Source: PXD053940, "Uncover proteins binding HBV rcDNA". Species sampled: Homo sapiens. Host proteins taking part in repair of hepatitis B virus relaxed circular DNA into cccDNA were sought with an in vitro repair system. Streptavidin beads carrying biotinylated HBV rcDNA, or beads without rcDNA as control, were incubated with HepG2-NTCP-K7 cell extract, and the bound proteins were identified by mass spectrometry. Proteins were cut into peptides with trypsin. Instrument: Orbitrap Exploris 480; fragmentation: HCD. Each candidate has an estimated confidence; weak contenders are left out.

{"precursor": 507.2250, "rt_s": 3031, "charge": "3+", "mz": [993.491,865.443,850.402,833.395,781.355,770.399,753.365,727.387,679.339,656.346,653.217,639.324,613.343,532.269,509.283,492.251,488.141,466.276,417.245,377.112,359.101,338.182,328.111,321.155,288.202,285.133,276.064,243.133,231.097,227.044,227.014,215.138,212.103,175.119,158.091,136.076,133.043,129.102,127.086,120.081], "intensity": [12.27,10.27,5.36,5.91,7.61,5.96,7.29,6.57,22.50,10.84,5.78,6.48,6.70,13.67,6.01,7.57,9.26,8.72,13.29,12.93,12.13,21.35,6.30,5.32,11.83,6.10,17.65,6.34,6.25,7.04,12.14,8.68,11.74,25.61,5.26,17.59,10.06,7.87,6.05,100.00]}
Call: C[Carbamidomethyl]DTEFPNFK[Carbamyl]YR (prob. 0.90)
PTMs: carbamidomethylation on C1 and carbamylation on K9
Elemental formula: C67H94N18O21S
Monoisotopic mass: 1518.6562 Da
Error: -2.0 ppm
Explained intensity: 62%
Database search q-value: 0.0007
Source protein: Replication protein A 70 kDa DNA-binding subunit (RPA1, P27694)
Observed mass: 1518.653 Da
Ion assignments: {"imm. F": 120.081, "a1": 133.043, "imm. Y": 136.076, "y1-NH3": 158.091, "y1": 175.119, "internal PN": 212.103, "internal TE": 231.097, "b2": 276.064, "y2-NH3": 321.155, "y2": 338.182, "b3-H2O": 359.101, "b3": 377.112, "b4-H2O": 488.141, "y3-NH3": 492.251, "y3": 509.283, "y4-NH3": 639.324, "b5": 653.217, "y4": 656.346, "y5-NH3": 753.365, "y5": 770.399}